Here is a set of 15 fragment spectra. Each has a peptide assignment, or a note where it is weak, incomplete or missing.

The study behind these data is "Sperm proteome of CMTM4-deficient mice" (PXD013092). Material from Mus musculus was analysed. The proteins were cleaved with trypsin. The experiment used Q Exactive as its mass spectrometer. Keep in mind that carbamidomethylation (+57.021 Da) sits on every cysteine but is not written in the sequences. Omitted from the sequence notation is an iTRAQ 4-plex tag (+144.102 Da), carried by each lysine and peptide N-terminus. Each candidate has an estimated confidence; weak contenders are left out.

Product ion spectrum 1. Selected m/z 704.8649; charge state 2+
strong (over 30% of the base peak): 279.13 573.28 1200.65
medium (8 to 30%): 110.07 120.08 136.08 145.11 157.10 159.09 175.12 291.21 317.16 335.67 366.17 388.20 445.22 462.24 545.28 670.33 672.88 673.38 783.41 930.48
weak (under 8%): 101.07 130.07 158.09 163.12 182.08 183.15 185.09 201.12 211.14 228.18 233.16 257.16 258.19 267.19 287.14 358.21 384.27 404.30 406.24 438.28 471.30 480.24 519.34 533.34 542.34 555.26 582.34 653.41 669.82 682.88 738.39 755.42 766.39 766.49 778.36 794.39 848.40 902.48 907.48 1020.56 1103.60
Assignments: {"y1": 182.08, "y2": 279.13, "y3": 366.17, "b2": 317.16, "b3": 388.20, "b4": 445.22, "b5": 573.28, "b6": 670.33, "b7": 783.41, "b8": 930.48, "b5-H2O": 555.26, "b7-NH3": 766.39, "a5": 545.28, "a7": 755.42, "a8": 902.48, "int. SP-CO": 157.10, "int. PL-CO": 183.15, "int. SP": 185.09, "int. LS": 201.12, "int. PL": 211.14, "int. PLF": 358.21, "immonium Q": 101.07, "immonium F": 120.08, "immonium Y": 136.08, "cleaved tag": 145.11}
First choice: GDAGQPLFLSPY
Match probability: 0.99
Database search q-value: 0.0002 | From protein: Probable serine carboxypeptidase CPVL (Cpvl, Q9D3S9) | Measured neutral mass: 1407.715 Da

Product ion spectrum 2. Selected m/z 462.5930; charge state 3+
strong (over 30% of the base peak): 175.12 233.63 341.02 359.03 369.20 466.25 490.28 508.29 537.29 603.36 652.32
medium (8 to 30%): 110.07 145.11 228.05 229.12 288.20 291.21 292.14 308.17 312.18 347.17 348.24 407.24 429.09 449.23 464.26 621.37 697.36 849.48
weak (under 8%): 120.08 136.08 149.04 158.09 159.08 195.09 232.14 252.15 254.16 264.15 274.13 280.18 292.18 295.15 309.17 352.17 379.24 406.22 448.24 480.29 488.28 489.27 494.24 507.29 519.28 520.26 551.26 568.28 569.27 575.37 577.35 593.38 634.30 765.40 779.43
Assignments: {"y1": 175.12, "y2": 312.18, "y3": 369.20, "y4": 466.25, "y4^2": 233.63, "y5": 537.29, "y6": 652.32, "y7": 765.40, "b1": 308.17, "b2": 407.24, "b3": 508.29, "b4": 621.37, "b6": 849.48, "y1-NH3": 158.09, "y2-NH3": 295.15, "y3-NH3": 352.17, "y4-H2O": 448.24, "y4-NH3": 449.23, "y5-NH3": 520.26, "y6-H2O": 634.30, "b4-H2O": 603.36, "a1": 280.18, "a2": 379.24, "a3": 480.29, "a4": 593.38, "int. GH": 195.09, "int. ID": 229.12, "int. PGH": 292.14, "immonium H": 110.07, "immonium Y": 136.08, "cleaved tag": 145.11}
First choice: YVTIIDAPGHR
Match probability: 0.99
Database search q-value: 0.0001 | From protein: Elongation factor 1-alpha 1 (Eef1a1, P10126) | Measured neutral mass: 1384.757 Da

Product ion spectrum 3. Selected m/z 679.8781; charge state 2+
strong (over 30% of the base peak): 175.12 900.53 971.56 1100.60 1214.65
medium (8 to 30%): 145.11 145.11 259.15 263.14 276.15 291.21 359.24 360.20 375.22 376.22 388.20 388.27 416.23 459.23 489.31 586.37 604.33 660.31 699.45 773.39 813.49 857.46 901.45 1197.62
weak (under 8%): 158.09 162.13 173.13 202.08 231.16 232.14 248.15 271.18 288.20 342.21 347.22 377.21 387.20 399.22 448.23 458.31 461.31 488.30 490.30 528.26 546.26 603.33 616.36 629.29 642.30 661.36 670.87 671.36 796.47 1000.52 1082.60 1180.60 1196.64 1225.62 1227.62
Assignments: {"y1": 175.12, "y2": 288.20, "y3": 359.24, "y4": 458.31, "y5": 586.37, "y6": 699.45, "y7": 813.49, "y8": 900.53, "y9": 971.56, "y10": 1100.60, "b1": 259.15, "b2": 388.20, "b3": 459.23, "b4": 546.26, "b5": 660.31, "b6": 773.39, "b7": 901.45, "b8": 1000.52, "y1-NH3": 158.09, "y2-NH3": 271.18, "y3-NH3": 342.21, "y7-NH3": 796.47, "y10-H2O": 1082.60, "b4-H2O": 528.26, "b5-H2O": 642.30, "a1": 231.16, "a2": 360.20, "precursor-H2O^2": 670.87, "precursor-NH3^2": 671.36, "int. SN": 202.08, "cleaved tag": 145.11}
First choice: NEASNLQVAIR
Match probability: 0.99
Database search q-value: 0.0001 | From protein: NADH dehydrogenase [ubiquinone] flavoprotein 1, mitochondrial (Ndufv1, Q91YT0) | Measured neutral mass: 1357.742 Da

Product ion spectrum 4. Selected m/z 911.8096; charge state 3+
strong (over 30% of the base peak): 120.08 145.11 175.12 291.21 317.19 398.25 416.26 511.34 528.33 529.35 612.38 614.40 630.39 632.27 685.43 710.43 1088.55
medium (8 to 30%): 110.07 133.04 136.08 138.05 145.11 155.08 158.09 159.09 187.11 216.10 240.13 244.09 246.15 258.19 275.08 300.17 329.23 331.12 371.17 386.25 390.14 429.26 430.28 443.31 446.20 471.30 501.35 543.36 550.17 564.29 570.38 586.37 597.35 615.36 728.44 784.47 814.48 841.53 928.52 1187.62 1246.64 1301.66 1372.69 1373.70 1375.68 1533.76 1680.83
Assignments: {"y1": 175.12, "y2": 246.15, "y3": 317.19, "y4": 430.28, "y5": 543.36, "y6": 614.40, "y7": 685.43, "y8": 814.48, "y9": 928.52, "y10": 1088.55, "y11": 1187.62, "y12": 1301.66, "y13": 1372.69, "b1": 258.19, "b2": 329.23, "b3": 416.26, "b4": 529.35, "b5": 630.39, "b7": 784.47, "y1-NH3": 158.09, "y3-NH3": 300.17, "b3-H2O": 398.25, "b4-H2O": 511.34, "b5-H2O": 612.38, "a4": 501.35, "int. PG": 155.08, "int. SGA": 216.10, "int. NE": 244.09, "int. CN": 275.08, "int. SGAD": 331.12, "int. PGFSG": 446.20, "immonium F": 120.08, "immonium C(cam)": 133.04, "cleaved tag": 145.11, "y13 iso1": 1373.70}
First choice: LASLTPGFSGADVANVCNEAALIAAR with an M+1 precursor
Match probability: 0.99
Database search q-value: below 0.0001 | From protein: Mitochondrial inner membrane m-AAA protease component AFG3L2 (Afg3l2, Q8JZQ2) | Measured neutral mass: 2732.407 Da (M+1 peak)

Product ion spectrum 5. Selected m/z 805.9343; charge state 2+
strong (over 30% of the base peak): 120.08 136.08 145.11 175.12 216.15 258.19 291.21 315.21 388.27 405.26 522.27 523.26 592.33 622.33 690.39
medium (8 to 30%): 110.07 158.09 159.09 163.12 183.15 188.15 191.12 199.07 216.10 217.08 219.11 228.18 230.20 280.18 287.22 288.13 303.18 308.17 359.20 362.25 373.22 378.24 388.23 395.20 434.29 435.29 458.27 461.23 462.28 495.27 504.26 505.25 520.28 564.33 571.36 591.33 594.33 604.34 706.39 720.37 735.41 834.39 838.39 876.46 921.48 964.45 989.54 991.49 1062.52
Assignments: {"y1": 291.21, "y2": 405.26, "y3": 520.28, "y5": 690.39, "y7": 876.46, "y8": 989.54, "y8^2": 495.27, "b1": 308.17, "b2": 395.20, "b3": 523.26, "b4": 622.33, "b5": 735.41, "b7": 921.48, "y2-NH3": 388.23, "b3-H2O": 505.25, "a1": 280.18, "a4": 594.33, "immonium Y": 136.08, "cleaved tag": 145.11}
First choice: YSQVLAN(deam)GLDNK
Match probability: 0.99
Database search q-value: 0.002 | Measured neutral mass: 1609.854 Da

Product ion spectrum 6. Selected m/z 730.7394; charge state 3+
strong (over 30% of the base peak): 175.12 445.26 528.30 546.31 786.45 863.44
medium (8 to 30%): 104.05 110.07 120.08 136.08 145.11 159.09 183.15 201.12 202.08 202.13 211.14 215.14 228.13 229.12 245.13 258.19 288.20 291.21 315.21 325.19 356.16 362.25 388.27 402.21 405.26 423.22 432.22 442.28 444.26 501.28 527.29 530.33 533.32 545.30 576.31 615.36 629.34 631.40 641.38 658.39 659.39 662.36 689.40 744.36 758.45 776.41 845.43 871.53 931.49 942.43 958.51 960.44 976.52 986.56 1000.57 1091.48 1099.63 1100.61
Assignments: {"y1": 175.12, "y5": 576.31, "y6": 689.40, "y7": 786.45, "y9": 986.56, "y10": 1100.61, "b1": 258.19, "b2": 405.26, "b3": 533.32, "b4": 662.36, "b5": 776.41, "b6": 863.44, "b7": 976.52, "y4-H2O": 444.26, "b6-H2O": 845.43, "b7-H2O": 958.51, "int. PLN": 325.19, "immonium F": 120.08, "cleaved tag": 145.11}
First choice: LFQENSLLNSLPLNSLSR with an M+1 precursor
Match probability: 0.99
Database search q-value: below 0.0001 | From protein: Renin receptor (Atp6ap2, Q9CYN9) | Measured neutral mass: 2189.196 Da (M+1 peak)

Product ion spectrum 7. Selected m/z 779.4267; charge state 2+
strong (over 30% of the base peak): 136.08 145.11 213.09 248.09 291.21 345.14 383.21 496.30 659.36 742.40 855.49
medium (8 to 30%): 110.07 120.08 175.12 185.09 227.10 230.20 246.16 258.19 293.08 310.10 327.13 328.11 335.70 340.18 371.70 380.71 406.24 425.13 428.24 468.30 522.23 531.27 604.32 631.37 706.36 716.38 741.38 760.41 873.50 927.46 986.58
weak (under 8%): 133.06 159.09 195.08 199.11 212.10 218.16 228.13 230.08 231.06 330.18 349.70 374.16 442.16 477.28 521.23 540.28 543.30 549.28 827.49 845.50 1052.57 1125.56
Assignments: {"y1": 133.06, "y2": 248.09, "y3": 345.14, "b1": 246.16, "b2": 383.21, "b3": 496.30, "b4": 659.36, "b5": 760.41, "b6": 873.50, "b7": 986.58, "y2-H2O": 230.08, "y2-NH3": 231.06, "y3-H2O": 327.13, "y3-NH3": 328.11, "y4-NH3": 442.16, "b5-H2O": 742.40, "b6-H2O": 855.49, "b6-H2O^2": 428.24, "a1": 218.16, "a3": 468.30, "a4": 631.37, "a6": 845.50, "int. PD-CO": 185.09, "int. NP": 212.10, "int. PD": 213.09, "int. LN": 228.13, "immonium H": 110.07, "immonium Y": 136.08, "cleaved tag": 145.11}
First choice: THLYTLILNPDN
Match probability: 0.99
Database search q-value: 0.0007 | From protein: Calnexin (Canx, P35564) | Measured neutral mass: 1556.839 Da

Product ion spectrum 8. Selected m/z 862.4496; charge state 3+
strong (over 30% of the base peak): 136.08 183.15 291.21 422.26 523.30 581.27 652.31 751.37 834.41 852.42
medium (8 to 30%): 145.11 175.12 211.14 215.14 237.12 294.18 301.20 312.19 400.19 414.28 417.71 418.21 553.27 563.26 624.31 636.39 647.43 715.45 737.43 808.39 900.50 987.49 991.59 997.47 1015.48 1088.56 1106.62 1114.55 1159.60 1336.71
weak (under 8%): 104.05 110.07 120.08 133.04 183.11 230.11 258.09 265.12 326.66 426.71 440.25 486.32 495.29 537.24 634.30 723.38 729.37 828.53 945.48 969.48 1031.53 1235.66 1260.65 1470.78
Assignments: {"y1": 291.21, "y2": 422.26, "y3": 523.30, "y4": 636.39, "y5": 737.43, "y6": 900.50, "y7": 1031.53, "y8": 1088.56, "y9": 1159.60, "y10": 1260.65, "y12": 1470.78, "b3": 418.21, "b4": 581.27, "b5": 652.31, "b6": 751.37, "b7": 852.42, "b8": 1015.48, "b9": 1114.55, "b3-H2O": 400.19, "b4-H2O": 563.26, "b5-H2O": 634.30, "b7-H2O": 834.41, "b8-H2O": 997.47, "a4": 553.27, "a5": 624.31, "a6": 723.38, "a8": 987.49, "int. PL-CO": 183.15, "int. PL": 211.14, "int. LT": 215.14, "int. TAG": 230.11, "int. TY-CO": 237.12, "int. TY": 265.12, "int. PLT-H2O": 294.18, "int. PLT": 312.19, "int. PLTAG": 440.25, "immonium M": 104.05, "immonium Y": 136.08, "cleaved tag": 145.11}
First choice: DGTYAVTYVPLTAGMYTLTMK with an M+1 precursor
Match probability: 0.99
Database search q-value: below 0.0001 | From protein: Filamin-B (Flnb, Q80X90) | Measured neutral mass: 2584.327 Da (M+1 peak)

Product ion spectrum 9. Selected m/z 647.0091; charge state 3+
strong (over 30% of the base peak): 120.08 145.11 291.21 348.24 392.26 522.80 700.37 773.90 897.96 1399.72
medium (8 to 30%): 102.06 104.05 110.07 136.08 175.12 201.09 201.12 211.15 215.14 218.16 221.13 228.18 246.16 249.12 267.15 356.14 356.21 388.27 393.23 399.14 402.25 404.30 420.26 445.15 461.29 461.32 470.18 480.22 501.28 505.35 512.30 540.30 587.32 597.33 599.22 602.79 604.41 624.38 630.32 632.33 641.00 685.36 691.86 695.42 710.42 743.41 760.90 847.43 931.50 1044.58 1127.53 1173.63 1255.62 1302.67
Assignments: no assignments
First choice: not identified
Measured neutral mass: 1938.005 Da

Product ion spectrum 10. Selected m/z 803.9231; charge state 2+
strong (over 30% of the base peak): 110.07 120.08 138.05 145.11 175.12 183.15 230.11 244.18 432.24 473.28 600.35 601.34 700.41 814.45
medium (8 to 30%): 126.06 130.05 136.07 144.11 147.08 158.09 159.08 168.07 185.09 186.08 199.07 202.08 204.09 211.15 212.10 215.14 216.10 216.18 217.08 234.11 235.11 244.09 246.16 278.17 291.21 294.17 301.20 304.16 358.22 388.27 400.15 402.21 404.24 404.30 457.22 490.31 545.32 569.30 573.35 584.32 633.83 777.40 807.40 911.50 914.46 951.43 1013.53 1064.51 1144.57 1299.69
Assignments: {"y1": 147.08, "y2": 234.11, "b1": 244.18, "b3": 473.28, "b4": 601.34, "b5": 700.41, "b6": 814.45, "b7": 911.50, "y1-NH3": 130.05, "y2-H2O": 216.10, "y2-NH3": 217.08, "b4-NH3": 584.32, "a1": 216.18, "a4": 573.35, "immonium F": 120.08, "cleaved tag": 145.11}
First choice: VTQQVNPIFSNSQ with an M+1 precursor
Match probability: 0.99
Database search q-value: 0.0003 | From protein: GMP reductase 2 (Gmpr2, Q99L27) | Measured neutral mass: 1605.832 Da (M+1 peak)

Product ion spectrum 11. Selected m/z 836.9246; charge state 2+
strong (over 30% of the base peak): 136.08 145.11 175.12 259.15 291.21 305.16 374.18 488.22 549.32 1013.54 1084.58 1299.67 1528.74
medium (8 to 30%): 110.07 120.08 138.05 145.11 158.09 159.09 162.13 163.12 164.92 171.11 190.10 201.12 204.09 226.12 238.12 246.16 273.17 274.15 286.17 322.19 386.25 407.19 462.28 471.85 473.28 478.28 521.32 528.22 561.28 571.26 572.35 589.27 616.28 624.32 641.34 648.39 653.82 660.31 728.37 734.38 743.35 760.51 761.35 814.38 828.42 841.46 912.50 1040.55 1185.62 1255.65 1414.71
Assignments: {"y1": 175.12, "y2": 322.19, "y4": 478.28, "y5": 641.34, "y6": 728.37, "y7": 841.46, "y8": 912.50, "y9": 1013.54, "y10": 1084.58, "y11": 1185.62, "y12": 1299.67, "y13": 1414.71, "b1": 259.15, "b2": 374.18, "b3": 488.22, "b4": 589.27, "b5": 660.31, "b6": 761.35, "y1-NH3": 158.09, "y2-NH3": 305.16, "y5-NH3": 624.32, "b4-H2O": 571.26, "b6-H2O": 743.35, "b7-H2O": 814.38, "a4": 561.28, "precursor-NH3^2": 828.42, "int. LS": 201.12, "int. TAL": 286.17, "int. SYGV": 407.19, "immonium F": 120.08, "immonium Y": 136.08, "cleaved tag": 145.11}
First choice: NDNTATALSYGVFR
Match probability: 0.99
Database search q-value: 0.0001 | From protein: Hypoxia up-regulated protein 1 (Hyou1, Q9JKR6) | Measured neutral mass: 1671.835 Da

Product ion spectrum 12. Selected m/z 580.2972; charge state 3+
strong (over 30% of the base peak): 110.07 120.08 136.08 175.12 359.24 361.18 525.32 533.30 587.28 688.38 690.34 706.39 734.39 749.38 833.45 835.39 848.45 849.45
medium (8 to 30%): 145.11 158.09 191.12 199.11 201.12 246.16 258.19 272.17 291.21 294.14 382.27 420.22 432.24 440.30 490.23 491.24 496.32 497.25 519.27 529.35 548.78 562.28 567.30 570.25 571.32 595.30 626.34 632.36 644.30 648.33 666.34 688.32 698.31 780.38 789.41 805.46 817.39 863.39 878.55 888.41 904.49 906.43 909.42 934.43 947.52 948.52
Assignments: {"y1": 175.12, "y3": 361.18, "y4": 490.23, "y5": 587.28, "y5^2": 294.14, "y6": 688.32, "y7": 835.39, "y8": 906.43, "b1": 258.19, "b2": 359.24, "b4": 571.32, "b5": 734.39, "b6": 833.45, "b7": 904.49, "y1-NH3": 158.09, "y5-NH3": 570.25, "y7-H2O": 817.39, "a5": 706.39, "a6": 805.46, "int. TP": 199.11, "immonium F": 120.08, "immonium Y": 136.08, "cleaved tag": 145.11}
First choice: ITPS(fo)YVAFTPEGER
Match probability: 0.75
Measured neutral mass: 1737.870 Da

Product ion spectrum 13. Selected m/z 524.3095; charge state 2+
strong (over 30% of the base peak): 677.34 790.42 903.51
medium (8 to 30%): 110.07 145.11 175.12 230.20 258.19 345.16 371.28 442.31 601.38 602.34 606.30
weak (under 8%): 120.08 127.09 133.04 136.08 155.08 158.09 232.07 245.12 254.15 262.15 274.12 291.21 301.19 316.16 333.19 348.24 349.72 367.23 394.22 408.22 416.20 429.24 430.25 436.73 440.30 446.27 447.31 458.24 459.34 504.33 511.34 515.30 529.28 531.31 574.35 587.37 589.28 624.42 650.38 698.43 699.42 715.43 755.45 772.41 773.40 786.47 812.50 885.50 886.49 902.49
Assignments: {"y1": 175.12, "y2": 262.15, "y3": 333.19, "y4": 446.27, "y5": 606.30, "y6": 677.34, "y7": 790.42, "b1": 258.19, "b2": 371.28, "b3": 442.31, "b4": 602.34, "b5": 715.43, "b6": 786.47, "y1-NH3": 158.09, "y2-NH3": 245.12, "y3-NH3": 316.16, "y4-NH3": 429.24, "y5-NH3": 589.28, "y7-H2O": 772.41, "y7-NH3": 773.40, "a1": 230.20, "a4": 574.35, "precursor-H2O^2": 515.30, "int. AC": 232.07, "int. CI": 274.12, "int. LAC": 345.16, "int. ACIA": 416.20, "int. LACI": 458.24, "immonium C(cam)": 133.04, "cleaved tag": 145.11}
First choice: LLACIASR
Match probability: 0.99
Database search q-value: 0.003 | From protein: Small ribosomal subunit protein eS8 (Rps8, P62242) | Measured neutral mass: 1046.604 Da

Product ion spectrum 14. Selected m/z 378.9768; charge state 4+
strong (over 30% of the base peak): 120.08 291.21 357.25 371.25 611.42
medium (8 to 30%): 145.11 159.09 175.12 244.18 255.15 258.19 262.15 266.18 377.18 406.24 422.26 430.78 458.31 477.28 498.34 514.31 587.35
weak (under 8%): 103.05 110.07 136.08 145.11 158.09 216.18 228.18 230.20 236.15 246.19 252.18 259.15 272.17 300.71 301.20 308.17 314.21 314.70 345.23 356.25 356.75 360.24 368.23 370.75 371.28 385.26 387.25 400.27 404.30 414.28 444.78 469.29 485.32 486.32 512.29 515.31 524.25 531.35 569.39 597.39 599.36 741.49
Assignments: {"y1": 291.21, "y2": 406.24, "y3": 477.28, "b1": 259.15, "b2": 531.35, "b2^2": 266.18, "b3^2": 314.70, "b4": 741.49, "b4^2": 371.25, "b5^2": 444.78, "immonium F": 120.08, "cleaved tag": 145.11}
First choice: NKPLFFADK with an M+1 precursor
Match probability: 0.90
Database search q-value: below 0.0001 | From protein: Annexin A6 (Anxa6, P14824) | Measured neutral mass: 1511.878 Da (M+1 peak)

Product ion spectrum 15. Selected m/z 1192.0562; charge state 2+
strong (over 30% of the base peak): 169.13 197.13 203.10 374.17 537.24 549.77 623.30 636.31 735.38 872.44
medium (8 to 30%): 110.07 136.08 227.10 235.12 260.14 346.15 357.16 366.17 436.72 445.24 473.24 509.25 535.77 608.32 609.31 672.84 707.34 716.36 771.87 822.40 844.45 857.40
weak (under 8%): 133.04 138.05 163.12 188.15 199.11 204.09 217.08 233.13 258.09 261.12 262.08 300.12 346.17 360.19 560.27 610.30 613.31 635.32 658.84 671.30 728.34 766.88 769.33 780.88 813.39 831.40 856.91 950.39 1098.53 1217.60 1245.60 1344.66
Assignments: {"y2": 203.10, "y3": 366.17, "b1": 260.14, "b3": 537.24, "b4": 636.31, "b5": 735.38, "b6": 872.44, "b8": 1098.53, "b9": 1245.60, "b9^2": 623.30, "b10": 1344.66, "b10^2": 672.84, "b11^2": 716.36, "b12^2": 780.88, "b13^2": 831.40, "b11-H2O^2": 707.34, "b12-H2O^2": 771.87, "b13-H2O^2": 822.40, "a3": 509.25, "a4": 608.32, "a6": 844.45, "a9": 1217.60, "int. PV-CO": 169.13, "int. PV": 197.13, "int. PE-CO": 199.11, "int. SE": 217.08, "int. PE": 227.10, "int. YP-CO": 233.13, "int. HP": 235.12, "int. CP": 258.09, "int. YP": 261.12, "int. TC": 262.08, "int. CPV": 357.16, "int. PVY": 360.19, "int. PEF": 374.17, "int. PEFV": 473.24, "int. PEFVS": 560.27, "immonium H": 110.07, "immonium C(cam)": 133.04, "immonium Y": 136.08}
First choice: N(deam)NYVVHPEFVSETCPVYPS
Match probability: 0.90
Other possibilities: NN(deam)YVVHPEFVSETCPVYPS (0.05)
Localization is not certain.
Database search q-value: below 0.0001 | From protein: Sperm microtubule inner protein 6 (Spmip6, F7CUE2) | Measured neutral mass: 2382.098 Da